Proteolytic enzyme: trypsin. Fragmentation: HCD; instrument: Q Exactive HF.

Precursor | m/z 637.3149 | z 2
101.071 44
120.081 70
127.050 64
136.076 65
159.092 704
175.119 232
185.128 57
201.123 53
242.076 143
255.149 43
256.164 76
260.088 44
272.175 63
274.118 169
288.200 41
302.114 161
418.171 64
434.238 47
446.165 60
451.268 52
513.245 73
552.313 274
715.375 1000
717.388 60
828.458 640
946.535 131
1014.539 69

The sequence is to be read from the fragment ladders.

The precursor appears at m/z 637.3149 with charge 2+; its neutral mass is 1272.615 Da.

y ions read from the C-terminal end; the starting point is water plus a proton (19.018):
y1 175.119: +156.101 = R
y2 288.200: +113.081 = L/I
y3 451.268: +163.068 = Y
y4 552.313: +101.045 = T
y5 715.375: +163.062 = Y
y6 828.458: +113.083 = L/I
y7 1014.539: +186.081 = W
From the final y ion to the full peptide (MH+): 259.08 = a gap that could be C(+57.02) + V, or M + Q

Reading from the N-terminal end, the b series starts at a proton (1.007):
b(n) 260.088: +259.081 = a gap that could be C(+57.02) + V, or M + Q
b(n) 446.165: +186.077 = W

Together the steps give {259.081}WLYTYLR, with each open stretch written as its mass. L is written for L/I.

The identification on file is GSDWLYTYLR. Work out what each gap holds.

259.081 Da is GSD, whose residues add up to 259.080.
Its calculated mass is 1272.614 Da, and the precursor gives 1272.615.

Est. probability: 0.99
Fragment assignments:
y1 175.119
y2 288.200
y3 451.268
y4 552.313
y5 715.375
y6 828.458
y7 1014.539
b3 260.088
b4 446.165
y3-17 434.238
b2-18 127.050
b3-18 242.076
a4 418.171
internal DW-28 274.118
internal DW 302.114
Imm-Y 136.076
Imm-W 159.092